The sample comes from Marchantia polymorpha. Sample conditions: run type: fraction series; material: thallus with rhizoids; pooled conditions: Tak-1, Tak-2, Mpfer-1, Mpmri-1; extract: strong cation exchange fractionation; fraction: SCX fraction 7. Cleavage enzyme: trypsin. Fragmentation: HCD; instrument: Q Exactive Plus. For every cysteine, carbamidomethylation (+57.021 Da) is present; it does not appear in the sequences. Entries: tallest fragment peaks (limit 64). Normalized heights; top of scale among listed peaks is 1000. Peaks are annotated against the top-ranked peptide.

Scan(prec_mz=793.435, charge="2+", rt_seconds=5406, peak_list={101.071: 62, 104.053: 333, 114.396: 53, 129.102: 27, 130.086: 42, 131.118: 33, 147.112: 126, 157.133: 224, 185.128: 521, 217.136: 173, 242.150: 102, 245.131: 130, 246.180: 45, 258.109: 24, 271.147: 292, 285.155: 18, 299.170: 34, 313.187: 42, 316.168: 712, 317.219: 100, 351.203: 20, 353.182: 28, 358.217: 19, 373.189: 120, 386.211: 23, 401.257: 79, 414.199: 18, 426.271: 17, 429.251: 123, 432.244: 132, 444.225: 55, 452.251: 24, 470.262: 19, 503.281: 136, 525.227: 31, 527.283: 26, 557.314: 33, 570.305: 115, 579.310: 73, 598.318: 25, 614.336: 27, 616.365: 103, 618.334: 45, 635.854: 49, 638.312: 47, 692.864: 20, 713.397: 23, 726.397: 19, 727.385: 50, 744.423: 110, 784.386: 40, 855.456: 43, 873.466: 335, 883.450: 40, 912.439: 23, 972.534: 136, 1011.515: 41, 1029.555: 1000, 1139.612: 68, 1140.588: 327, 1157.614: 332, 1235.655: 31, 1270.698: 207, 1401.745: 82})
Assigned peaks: 147.112 [y1 +K]; 246.180 [y2 +V]; 317.219 [y3 +A]; 432.244 [y4 +D]; 503.281 [y5 +A]; 616.365 [y6 +L]; 744.423 [y7 +Q]; 873.466 [y8 +E]; 972.534 [y9 +V]; 1029.555 [y10 +G]; 1157.614 [y11 +Q]; 579.310 [y11 2+]; 1270.698 [y12 +L]; 635.854 [y12 2+]; 1401.745 [y13 +M]; 185.128 [b2 +AL]; 316.168 [b3 +M]; 429.251 [b4 +L]; 557.314 [b5 +Q]; 614.336 [b6 +G]; 713.397 [b7 +V]; 129.102 [y1-H2O]; 130.086 [y1-NH3]; 855.456 [y8-H2O]; 1139.612 [y11-H2O]; 1140.588 [y11-NH3]; 570.305 [y11-H2O 2+]; 692.864 [y13-NH3 2+]; 157.133 [a2]; 401.257 [a4]; 217.136 [internal LM-CO]; 242.150 [internal LQ]; 245.131 [internal LM]; 258.109 [internal EQ]; 285.155 [internal QGV]; 299.170 [internal LQG]; 313.187 [internal QLA]; 358.217 [internal LML]; 373.189 [internal MLQ]; 414.199 [internal QGVE]; 470.262 [internal VEQL]; 101.071 [imm(Q)]; 104.053 [imm(M)]
Candidate sequences: {"ALMLQGVEQLADAVK": 0.99}
Modifications: none; Elemental formula: C69H120N18O22S; Calculated mass: 1584.8545 Da; Order not shown by the fragments: A1-L2